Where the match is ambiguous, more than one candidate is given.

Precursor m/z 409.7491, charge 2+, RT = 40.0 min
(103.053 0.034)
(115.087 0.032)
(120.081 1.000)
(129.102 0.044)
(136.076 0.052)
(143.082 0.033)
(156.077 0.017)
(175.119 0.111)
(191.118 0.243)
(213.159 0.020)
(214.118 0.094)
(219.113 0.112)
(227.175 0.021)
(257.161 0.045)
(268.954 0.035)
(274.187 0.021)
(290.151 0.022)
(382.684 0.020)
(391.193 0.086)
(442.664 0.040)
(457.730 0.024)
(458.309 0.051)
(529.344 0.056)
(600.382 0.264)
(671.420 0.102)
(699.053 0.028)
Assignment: FAAAALVR (99%)
PTMs: none | Formula: C38H63N11O9 | Precursor error: +3.2 ppm | Share of listed intensity explained: 85% | Observed mass: 817.484 Da | Cleavage: one end was not made by the enzyme | Residues whose order the peaks leave open: A5-L6
Assigned peaks:
115.087,internal AA-CO
120.081,immonium F
143.082,internal AA
175.119,y1
191.118,a2
213.159,internal LV
214.118,internal AAA
219.113,b2
257.161,y2-NH3
274.187,y2
290.151,b3
458.309,y4
529.344,y5
600.382,y6
671.420,y7

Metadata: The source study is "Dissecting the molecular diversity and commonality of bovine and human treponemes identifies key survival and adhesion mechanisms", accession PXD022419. Sample details: material: cell pellet. The proteins underwent trypsin digestion. Data acquired on Q Exactive.